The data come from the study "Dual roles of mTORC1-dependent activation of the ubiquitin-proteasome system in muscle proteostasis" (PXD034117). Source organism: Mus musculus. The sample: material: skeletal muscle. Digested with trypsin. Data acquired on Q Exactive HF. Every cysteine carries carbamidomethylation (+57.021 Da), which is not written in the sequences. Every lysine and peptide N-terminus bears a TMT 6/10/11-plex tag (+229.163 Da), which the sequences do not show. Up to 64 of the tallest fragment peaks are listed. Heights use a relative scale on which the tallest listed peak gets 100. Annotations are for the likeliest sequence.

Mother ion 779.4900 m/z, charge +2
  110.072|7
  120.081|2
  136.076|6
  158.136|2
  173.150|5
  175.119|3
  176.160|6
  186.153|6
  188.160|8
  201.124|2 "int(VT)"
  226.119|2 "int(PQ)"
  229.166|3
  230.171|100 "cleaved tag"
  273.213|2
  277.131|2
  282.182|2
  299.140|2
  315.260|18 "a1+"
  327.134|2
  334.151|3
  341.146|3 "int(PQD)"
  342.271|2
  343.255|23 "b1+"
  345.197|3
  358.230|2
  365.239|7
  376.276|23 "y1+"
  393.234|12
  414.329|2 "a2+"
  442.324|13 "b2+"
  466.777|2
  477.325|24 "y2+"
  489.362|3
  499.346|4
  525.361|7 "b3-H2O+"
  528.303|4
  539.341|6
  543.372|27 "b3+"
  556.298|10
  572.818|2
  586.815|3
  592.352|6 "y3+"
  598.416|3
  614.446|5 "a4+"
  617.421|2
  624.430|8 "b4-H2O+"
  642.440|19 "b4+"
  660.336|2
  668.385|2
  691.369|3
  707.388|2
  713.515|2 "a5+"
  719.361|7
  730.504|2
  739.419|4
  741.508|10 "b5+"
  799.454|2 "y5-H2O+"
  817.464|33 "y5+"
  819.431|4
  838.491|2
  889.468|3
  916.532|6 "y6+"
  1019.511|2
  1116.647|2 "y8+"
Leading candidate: IVTVVPQDTK, probability 0.99
Modified residues: only the fixed ones
Formula: C65[13C]8H126N14[15N]2O20
Mass error: +7.1 ppm
Matched intensity: 68%
Backbone bonds with an ion: 8 of 9
Protein's organism: Mus musculus
Measured neutral mass: 1556.965 Da
Order not fixed by the main ion series: P6-Q7
Another precursor seems to contribute: YYYVAEYK (2+), giving 539.341 is y2+ | 556.298 is b2+ | 668.385 is y3+ | 719.361 is b3+ | 739.419 is y4+ | 838.491 is y5+ | 889.468 is b5+